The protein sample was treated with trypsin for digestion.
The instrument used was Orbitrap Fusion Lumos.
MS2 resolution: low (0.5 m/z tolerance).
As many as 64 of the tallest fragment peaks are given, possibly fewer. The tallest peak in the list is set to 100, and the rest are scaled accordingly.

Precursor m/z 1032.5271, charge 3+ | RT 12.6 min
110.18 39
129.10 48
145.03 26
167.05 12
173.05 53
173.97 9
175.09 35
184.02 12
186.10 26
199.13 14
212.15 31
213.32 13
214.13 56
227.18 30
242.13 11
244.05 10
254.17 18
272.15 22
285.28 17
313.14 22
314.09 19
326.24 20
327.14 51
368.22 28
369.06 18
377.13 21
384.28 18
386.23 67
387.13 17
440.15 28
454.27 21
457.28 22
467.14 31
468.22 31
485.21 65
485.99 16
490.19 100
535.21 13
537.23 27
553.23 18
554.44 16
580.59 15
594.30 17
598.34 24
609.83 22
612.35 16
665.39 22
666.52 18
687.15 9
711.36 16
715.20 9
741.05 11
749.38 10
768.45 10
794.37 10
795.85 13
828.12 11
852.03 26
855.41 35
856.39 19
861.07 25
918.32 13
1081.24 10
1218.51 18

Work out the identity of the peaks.
175.09 -> y1 | 377.13 -> y3 | 490.19 -> y4 | 768.45 -> y6 | 855.41 -> y7 | 1218.51 -> y10 | 609.83 -> y10²⁺ | 861.07 -> y14²⁺ | 918.32 -> y15²⁺ | 795.85 -> y20³⁺ | 173.05 -> b2 | 272.15 -> b3 | 386.23 -> b4 | 485.21 -> b5 | 598.34 -> b6 | 711.36 -> b7 | 852.03 -> y14-H2O²⁺ | 254.17 -> b3-H2O | 368.22 -> b4-H2O | 145.03 -> a2 | 244.05 -> a3 | 457.28 -> a5 | 110.18 -> imm(H) | 387.13 -> b4 iso1 | 856.39 -> y7 iso1

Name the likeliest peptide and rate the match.
* TAVNVLLKPNPLDQTC(cam)IHPESYDIAMR 0.99